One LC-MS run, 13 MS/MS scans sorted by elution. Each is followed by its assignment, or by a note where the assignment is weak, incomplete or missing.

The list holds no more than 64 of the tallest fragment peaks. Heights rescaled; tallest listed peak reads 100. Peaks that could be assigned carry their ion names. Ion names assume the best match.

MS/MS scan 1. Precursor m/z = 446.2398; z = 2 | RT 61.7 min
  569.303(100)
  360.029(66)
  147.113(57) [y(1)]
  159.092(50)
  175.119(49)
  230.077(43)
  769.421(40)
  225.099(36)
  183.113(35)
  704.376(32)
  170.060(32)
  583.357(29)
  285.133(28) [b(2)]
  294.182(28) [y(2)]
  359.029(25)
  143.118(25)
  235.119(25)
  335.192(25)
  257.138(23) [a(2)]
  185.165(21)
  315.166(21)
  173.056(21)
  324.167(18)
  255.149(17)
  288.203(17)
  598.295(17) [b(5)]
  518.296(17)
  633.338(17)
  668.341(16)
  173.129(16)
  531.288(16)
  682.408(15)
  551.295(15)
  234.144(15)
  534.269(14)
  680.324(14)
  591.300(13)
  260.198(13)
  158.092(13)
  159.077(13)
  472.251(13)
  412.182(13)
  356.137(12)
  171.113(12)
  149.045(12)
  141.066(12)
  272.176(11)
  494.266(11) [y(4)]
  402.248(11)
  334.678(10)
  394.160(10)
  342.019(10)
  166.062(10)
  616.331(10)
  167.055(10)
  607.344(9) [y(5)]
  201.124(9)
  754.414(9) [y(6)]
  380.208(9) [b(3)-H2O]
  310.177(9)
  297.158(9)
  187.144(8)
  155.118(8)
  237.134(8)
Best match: HFIAEFK
Reliability: likely

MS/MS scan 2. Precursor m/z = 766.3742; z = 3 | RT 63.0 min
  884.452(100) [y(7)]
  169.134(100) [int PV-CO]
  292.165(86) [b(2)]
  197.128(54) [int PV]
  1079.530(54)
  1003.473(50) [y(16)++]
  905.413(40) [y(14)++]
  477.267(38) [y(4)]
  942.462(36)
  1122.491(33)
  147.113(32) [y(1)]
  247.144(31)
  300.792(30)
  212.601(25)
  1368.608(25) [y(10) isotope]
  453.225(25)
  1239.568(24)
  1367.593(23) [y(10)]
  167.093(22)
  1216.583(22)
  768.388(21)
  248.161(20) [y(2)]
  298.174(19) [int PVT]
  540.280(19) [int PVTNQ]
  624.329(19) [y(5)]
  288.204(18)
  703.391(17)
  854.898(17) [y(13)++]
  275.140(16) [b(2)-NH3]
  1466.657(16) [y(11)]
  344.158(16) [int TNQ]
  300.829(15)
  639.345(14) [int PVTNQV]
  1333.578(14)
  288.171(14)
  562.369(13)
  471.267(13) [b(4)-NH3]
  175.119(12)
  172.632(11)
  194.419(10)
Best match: YKPVTNQVEC(+57.02)H(+57.02)PYFTQTK
Reliability: likely
Competing matches: YKPVTNQVE(+57.02)C(+57.02)HPYFTQTK (long shot)
Too few site-determining ions to place the modification firmly.

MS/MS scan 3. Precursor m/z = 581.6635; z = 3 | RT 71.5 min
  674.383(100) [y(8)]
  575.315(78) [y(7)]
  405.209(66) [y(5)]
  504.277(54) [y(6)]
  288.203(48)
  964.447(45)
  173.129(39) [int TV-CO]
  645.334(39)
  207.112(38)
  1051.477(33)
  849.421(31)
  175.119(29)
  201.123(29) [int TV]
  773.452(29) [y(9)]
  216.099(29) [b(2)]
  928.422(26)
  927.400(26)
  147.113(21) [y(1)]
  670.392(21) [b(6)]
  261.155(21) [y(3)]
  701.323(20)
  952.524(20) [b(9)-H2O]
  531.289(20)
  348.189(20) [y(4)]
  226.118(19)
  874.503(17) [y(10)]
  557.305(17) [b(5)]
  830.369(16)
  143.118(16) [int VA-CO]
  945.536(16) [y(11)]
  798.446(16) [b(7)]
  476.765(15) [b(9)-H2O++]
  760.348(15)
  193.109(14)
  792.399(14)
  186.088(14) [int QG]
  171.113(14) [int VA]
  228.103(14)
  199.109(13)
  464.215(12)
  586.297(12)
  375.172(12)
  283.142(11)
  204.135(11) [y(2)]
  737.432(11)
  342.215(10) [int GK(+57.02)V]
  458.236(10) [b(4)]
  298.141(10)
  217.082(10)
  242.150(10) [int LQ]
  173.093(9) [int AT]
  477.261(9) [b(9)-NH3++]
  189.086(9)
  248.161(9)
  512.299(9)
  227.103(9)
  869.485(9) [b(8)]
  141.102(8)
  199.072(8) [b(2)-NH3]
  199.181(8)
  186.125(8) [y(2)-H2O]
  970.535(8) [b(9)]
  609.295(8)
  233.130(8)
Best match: SQGK(+57.02)VLQATVVAVGSGGK
Reliability: likely

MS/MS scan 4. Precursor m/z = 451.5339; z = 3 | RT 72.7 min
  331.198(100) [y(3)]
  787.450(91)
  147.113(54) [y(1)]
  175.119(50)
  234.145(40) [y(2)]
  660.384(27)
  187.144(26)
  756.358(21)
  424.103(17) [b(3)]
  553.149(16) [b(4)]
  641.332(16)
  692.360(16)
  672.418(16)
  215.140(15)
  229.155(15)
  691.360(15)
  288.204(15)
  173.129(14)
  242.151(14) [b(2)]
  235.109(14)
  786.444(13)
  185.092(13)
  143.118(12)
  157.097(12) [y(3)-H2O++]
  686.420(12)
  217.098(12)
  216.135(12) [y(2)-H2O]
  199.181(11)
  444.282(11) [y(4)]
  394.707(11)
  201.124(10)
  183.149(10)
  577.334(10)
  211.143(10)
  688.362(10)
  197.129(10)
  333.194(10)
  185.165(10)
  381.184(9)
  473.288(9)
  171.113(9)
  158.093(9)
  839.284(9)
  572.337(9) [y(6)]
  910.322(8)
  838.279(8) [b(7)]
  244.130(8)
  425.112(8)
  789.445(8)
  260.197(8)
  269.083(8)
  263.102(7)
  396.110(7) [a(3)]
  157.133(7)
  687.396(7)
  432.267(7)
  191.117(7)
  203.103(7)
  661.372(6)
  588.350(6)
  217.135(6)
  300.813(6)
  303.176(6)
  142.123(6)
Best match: LQEEIDGALPSK plus an iron(III) ion in place of three protons (+52.911 Da), site not determined
Reliability: very likely

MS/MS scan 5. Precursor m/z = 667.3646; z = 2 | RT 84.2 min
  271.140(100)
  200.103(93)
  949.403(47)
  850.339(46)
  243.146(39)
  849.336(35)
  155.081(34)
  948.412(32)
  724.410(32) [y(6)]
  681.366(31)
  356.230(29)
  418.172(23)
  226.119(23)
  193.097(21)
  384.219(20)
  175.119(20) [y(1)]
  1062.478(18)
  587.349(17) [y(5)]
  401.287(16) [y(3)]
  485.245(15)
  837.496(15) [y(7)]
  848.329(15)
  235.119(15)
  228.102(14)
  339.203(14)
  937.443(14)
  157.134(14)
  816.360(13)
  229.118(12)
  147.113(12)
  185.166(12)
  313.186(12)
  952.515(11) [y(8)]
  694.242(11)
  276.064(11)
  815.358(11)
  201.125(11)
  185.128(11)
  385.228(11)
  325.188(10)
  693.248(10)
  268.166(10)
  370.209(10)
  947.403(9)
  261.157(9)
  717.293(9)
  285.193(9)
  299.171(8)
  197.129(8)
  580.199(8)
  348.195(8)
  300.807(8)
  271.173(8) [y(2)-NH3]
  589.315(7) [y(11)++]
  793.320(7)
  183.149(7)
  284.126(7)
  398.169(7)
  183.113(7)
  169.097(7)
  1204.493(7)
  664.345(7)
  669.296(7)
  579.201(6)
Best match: VGGPADLHADLLR
Reliability: very likely
Modifications: none
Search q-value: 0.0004
Peptide ends: one end was not made by the enzyme

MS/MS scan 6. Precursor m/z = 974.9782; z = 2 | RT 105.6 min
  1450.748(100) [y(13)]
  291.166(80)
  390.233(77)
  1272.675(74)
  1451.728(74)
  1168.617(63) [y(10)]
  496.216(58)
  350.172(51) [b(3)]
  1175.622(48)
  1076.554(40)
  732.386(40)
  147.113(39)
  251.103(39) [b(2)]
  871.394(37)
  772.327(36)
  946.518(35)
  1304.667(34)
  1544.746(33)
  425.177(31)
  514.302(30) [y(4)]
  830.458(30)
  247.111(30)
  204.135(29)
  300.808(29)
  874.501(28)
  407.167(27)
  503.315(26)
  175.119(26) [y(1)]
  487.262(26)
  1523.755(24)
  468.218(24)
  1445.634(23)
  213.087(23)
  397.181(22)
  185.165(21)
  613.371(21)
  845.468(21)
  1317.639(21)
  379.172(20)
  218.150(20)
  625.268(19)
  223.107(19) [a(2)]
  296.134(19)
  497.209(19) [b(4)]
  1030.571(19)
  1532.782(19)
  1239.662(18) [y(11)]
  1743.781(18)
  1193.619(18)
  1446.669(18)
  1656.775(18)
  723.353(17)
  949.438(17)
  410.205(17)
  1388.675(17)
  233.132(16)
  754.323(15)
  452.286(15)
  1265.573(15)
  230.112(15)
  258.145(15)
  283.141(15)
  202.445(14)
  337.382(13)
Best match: SYVM(+15.99)PNAPVDETLPLER picked at isotope +2
Reliability: toss-up
Competing matches: SYVM(+15.99)PN(+0.98)APVDETLPLER picked at isotope +1 (toss-up)
A deamidated peptide is hard to tell from a heavier isotope of the unmodified one.

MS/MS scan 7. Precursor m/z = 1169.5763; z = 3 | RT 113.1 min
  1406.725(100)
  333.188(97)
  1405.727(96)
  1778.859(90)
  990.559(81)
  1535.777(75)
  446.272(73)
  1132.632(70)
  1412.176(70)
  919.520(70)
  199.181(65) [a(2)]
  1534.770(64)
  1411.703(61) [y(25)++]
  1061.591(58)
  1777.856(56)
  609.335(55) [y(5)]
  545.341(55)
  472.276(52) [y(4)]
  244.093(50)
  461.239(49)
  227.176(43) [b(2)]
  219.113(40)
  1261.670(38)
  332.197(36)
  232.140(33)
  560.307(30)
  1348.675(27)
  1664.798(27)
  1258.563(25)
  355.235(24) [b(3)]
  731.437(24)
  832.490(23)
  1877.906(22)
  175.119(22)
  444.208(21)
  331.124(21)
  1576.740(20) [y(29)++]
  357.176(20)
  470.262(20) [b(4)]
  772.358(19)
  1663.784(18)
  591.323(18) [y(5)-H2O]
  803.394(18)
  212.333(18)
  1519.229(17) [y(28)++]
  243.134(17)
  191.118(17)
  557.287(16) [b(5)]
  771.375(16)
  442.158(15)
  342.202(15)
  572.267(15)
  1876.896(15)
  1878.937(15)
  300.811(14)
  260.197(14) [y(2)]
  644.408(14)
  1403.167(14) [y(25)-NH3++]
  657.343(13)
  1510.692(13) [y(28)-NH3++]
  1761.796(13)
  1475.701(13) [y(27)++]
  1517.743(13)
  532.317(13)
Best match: LLQDSGAPD(-18.01)GTLNIIHGQHEAVNFIC(+57.02)DHPDIK
Reliability: long shot
Competing matches: LLQDSGAPDGTLNIIHGQHEAVNFIC(+57.02)D(-18.01)HPDIK (long shot); LLQDSGAPDGT(-18.01)LNIIHGQHEAVNFIC(+57.02)DHPDIK (long shot)
Too few site-determining ions to place the modification firmly.

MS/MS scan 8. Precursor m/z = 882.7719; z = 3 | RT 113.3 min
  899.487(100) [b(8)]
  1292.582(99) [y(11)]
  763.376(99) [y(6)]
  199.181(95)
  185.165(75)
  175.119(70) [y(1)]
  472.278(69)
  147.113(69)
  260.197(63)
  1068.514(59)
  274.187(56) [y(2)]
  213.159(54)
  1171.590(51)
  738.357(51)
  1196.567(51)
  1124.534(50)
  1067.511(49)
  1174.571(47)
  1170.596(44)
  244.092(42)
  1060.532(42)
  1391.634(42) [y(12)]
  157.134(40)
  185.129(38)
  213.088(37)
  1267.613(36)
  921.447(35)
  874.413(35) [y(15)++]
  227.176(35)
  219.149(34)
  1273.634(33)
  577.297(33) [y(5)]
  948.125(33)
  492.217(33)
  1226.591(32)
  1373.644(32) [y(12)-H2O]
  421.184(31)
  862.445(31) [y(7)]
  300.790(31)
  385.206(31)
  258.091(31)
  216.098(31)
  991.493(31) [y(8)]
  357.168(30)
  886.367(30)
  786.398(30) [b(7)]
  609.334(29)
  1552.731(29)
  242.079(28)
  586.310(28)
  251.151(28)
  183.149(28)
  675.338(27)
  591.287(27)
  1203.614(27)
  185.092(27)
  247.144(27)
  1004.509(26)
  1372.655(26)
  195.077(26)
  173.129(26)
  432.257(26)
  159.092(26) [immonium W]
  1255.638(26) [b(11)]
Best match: LKDQTEAIPC(+57.02)VVGDEEVWTSDVR
Reliability: very likely
Modifications: carbamidomethylation on C10
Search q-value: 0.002
Peptide ends: one end was not made by the enzyme

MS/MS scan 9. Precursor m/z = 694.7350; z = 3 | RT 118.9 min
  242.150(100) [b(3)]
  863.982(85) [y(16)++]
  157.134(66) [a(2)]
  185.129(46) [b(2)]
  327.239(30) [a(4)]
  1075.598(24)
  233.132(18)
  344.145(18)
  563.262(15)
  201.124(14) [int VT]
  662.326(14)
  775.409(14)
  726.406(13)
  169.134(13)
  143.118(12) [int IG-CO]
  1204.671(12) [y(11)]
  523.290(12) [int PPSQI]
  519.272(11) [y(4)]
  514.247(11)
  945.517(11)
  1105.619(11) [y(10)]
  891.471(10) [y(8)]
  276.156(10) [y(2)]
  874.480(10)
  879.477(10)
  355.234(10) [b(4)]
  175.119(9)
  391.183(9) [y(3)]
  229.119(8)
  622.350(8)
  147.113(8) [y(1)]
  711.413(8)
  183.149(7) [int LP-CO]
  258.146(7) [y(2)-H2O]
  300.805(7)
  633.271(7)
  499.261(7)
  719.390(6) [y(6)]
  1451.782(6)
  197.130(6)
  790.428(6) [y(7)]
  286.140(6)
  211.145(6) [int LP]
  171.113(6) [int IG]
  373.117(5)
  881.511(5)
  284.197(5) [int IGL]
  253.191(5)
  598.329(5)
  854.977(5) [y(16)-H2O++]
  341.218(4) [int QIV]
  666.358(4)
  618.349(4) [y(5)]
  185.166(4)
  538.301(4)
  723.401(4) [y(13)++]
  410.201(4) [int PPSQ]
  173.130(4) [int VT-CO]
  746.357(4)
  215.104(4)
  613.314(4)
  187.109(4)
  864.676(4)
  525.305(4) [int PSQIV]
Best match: AIGLPPSQIVTITATVKDEK picked at isotope +1
Reliability: near certain
Modifications: none
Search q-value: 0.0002

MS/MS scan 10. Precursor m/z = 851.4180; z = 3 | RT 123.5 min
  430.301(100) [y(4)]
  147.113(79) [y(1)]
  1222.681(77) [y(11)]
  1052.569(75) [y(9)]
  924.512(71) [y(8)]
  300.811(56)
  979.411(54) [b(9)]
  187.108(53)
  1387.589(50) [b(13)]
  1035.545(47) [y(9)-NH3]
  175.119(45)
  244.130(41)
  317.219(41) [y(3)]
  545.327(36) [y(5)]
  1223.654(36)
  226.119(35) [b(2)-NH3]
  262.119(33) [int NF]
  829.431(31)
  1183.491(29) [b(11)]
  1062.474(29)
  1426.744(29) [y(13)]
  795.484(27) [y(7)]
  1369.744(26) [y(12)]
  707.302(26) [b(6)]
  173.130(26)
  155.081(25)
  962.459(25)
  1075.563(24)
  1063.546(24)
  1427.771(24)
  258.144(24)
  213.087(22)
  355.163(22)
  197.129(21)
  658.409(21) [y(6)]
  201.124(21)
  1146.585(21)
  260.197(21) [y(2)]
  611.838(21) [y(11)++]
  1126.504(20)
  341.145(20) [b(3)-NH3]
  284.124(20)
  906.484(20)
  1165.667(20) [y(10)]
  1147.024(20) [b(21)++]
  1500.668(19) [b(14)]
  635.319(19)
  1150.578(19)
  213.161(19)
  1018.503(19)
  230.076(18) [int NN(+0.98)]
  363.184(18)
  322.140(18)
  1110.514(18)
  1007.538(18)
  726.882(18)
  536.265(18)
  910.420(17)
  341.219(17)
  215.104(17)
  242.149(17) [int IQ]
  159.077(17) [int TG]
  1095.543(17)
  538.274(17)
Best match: KNN(+0.98)FSDTGNFGFGIQEHIDLGIK
Reliability: toss-up
Competing matches: KN(+0.98)NFSDTGNFGFGIQEHIDLGIK (long shot)
Too few site-determining ions to place the modification firmly.

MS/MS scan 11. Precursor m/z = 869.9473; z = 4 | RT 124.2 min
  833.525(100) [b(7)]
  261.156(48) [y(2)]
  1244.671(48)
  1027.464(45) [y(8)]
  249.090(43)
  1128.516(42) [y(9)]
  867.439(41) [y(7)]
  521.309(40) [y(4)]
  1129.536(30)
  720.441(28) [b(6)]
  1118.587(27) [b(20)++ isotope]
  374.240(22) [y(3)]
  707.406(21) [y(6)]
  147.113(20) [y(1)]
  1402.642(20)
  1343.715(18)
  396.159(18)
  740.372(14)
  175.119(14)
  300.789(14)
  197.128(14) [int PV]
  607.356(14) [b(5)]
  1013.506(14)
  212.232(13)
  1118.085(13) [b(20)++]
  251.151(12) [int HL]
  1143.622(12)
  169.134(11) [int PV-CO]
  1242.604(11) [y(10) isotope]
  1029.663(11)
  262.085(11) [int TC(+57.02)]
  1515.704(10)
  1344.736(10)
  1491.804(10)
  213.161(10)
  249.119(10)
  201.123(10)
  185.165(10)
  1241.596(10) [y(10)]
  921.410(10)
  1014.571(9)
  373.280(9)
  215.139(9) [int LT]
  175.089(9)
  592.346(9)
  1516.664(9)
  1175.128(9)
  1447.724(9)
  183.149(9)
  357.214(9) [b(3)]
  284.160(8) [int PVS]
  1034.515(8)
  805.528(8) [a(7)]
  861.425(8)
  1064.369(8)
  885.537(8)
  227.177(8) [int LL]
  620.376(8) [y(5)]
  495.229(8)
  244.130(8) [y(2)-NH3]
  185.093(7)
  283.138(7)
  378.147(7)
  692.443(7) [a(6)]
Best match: LKDHLLIPVSNSEM(+15.99)EKVDGLLTC(+57.02)C(+57.02)SVFINK picked at isotope +1
Reliability: very likely
Competing matches: LKDHLLIPVSN(+0.98)SEM(+15.99)EKVDGLLTC(+57.02)C(+57.02)SVFINK (long shot)
A deamidated peptide is hard to tell from a heavier isotope of the unmodified one.
Modifications: oxidation on M14, carbamidomethylation on C23 and carbamidomethylation on C24
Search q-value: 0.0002

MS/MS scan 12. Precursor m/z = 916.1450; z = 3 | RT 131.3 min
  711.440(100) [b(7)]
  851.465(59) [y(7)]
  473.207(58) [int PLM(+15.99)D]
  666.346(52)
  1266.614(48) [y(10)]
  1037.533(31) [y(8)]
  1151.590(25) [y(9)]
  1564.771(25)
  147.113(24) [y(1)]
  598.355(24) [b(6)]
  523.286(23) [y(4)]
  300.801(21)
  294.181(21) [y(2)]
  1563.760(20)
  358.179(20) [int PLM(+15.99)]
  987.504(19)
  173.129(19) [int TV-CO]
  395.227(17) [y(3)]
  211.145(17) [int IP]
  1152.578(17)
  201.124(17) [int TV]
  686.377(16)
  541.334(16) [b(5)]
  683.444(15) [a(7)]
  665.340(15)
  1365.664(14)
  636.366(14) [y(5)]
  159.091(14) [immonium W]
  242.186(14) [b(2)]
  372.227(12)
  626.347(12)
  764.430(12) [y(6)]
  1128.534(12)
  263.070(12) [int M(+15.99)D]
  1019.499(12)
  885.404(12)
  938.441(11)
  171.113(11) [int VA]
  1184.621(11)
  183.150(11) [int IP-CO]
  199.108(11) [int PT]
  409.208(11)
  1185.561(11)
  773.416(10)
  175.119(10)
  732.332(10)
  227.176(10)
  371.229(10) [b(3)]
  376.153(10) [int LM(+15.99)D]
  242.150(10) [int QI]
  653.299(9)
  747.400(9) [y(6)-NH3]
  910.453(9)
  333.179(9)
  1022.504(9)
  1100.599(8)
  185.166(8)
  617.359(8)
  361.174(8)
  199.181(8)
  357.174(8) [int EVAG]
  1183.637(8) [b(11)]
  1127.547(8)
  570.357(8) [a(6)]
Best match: LKEVAGIPLM(+15.99)DPTVN(+0.98)NWSQIQTFK
Reliability: likely
Competing matches: LKEVAGIPLM(+15.99)DPTVNN(+0.98)WSQIQTFK (long shot)
Too few site-determining ions to place the modification firmly.

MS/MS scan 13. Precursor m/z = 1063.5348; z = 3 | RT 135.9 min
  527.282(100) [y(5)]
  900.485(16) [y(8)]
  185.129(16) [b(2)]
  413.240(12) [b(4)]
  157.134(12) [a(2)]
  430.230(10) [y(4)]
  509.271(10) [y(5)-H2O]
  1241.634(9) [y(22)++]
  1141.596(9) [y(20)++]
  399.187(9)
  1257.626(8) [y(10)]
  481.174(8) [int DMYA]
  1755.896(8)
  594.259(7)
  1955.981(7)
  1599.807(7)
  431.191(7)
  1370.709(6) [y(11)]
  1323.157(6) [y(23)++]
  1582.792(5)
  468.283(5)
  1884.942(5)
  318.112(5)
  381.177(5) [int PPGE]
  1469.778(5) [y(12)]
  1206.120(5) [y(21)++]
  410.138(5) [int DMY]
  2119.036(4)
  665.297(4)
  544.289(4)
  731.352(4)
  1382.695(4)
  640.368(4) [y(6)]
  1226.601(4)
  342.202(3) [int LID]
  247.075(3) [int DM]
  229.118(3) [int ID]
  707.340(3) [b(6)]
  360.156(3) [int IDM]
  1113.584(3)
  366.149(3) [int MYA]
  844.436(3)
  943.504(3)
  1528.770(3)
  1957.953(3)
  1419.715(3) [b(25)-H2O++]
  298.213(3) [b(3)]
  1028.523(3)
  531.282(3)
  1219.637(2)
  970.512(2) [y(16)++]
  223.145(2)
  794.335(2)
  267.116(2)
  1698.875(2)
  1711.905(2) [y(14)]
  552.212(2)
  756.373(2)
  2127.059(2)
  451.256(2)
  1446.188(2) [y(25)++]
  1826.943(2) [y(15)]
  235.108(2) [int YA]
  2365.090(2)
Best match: ALIDMYAEGVADLDEIVLH(+57.02)YPYIPPGEK
Reliability: likely

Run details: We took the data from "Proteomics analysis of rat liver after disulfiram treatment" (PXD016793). Organism(s): Rattus norvegicus. Conditions of this sample: strain: Sprague-Dawley; material: liver; treatment: none (standard diet alone); dose: 0 mg/kg body weight; medium: standard diet; time: 12 weeks. Proteolysis: trypsin. Acquisition details: instrument Q Exactive, fragmentation HCD.